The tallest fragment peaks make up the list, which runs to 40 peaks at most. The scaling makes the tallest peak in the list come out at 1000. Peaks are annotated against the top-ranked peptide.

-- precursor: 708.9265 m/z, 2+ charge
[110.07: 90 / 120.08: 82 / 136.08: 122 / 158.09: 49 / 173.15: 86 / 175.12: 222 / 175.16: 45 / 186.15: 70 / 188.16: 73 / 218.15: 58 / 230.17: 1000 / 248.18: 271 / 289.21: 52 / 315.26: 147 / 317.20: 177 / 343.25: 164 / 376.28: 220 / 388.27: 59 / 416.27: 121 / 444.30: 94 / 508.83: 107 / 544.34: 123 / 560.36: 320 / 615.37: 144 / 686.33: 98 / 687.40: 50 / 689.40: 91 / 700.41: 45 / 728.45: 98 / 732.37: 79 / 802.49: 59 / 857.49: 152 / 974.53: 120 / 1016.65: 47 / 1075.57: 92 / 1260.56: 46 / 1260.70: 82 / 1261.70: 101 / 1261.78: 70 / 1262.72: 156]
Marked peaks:
m/z 230.17: tag ion
m/z 560.36: y3
m/z 376.28: y1
m/z 317.20: b1
m/z 857.49: b6
m/z 615.37: b4
m/z 416.27: b2
m/z 728.45: b5
m/z 689.40: y4
m/z 388.27: a2
m/z 802.49: y5
m/z 289.21: a1
m/z 700.41: prec-NH3++
Sequences that fit:
- (tmt)-SVQAIEPSK(tmt), 0.99
Molecular formula: C57[13C]8H111N13[15N]2O19
Precursor mass error: -0.4 ppm
Share of listed intensity explained: 48%
Backbone bonds with an ion: 6 of 8
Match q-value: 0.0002
Residues whose order the peaks leave open: Q3-A4, P7-S8

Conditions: Enzyme used for proteolysis: trypsin. Note that the data were acquired on Q Exactive with HCD fragmentation.